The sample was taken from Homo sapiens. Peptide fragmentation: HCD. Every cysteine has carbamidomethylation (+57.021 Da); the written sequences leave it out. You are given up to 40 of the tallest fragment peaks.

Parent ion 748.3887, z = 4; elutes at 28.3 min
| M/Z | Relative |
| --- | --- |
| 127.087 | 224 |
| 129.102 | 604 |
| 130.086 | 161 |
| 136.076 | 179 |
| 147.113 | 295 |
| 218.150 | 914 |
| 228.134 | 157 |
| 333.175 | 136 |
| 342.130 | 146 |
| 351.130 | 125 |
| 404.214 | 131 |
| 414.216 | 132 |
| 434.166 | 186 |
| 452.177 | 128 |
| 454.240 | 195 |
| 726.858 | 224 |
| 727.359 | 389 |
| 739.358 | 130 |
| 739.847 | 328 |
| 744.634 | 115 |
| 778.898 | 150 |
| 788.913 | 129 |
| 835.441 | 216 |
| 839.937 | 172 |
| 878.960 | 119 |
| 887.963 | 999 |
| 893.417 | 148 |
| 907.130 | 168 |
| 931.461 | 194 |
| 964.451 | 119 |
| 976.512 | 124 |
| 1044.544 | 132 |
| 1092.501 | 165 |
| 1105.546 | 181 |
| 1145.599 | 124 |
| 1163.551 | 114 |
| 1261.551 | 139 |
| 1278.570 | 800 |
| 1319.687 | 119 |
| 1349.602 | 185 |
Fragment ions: 976.512 [y8], 1105.546 [y9], 1319.687 [y11], 788.913 [y13++], 887.963 [y15++], 878.960 [y15-H2O++]
Top candidate: [+43.0058]-KTETQEKNTLPTKETIEQEKRSEIS
Reliability: 60%
Lower-ranked matches: -
Measured neutral mass: 2989.526 Da